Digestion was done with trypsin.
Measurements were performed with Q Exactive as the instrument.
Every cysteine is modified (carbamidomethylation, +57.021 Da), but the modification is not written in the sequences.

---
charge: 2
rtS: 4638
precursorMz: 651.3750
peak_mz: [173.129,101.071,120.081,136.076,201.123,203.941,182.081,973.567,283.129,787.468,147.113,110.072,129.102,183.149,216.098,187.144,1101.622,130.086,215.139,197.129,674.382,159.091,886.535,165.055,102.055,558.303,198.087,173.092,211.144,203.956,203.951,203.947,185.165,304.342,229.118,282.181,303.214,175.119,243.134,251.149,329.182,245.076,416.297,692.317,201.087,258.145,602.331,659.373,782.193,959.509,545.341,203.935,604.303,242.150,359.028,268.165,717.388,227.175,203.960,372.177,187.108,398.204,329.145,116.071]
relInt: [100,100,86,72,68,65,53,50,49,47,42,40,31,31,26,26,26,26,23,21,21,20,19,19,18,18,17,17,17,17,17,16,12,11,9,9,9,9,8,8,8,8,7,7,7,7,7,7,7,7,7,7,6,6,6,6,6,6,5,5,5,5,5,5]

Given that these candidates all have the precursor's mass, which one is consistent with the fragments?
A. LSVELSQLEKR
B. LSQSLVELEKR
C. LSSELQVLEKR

B, i.e. LSQSLVELEKR. b and y ions that find a matching peak: 5 for A, 9 for B and 5 for C.

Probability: 0.90
Also possible: LSQSVLELEKR (0.05)
Peak assignments, assuming the first:
* 175.119 = y1
* 303.214 = y2
* 545.341 = y4
* 674.382 = y5
* 886.535 = y7
* 973.567 = y8
* 1101.622 = y9
* 201.123 = b2
* 329.182 = b3
* 398.204 = b4-H2O
* 173.129 = a2
* 372.177 = int(ELE)
* 101.071 = immonium Q
* 102.055 = immonium E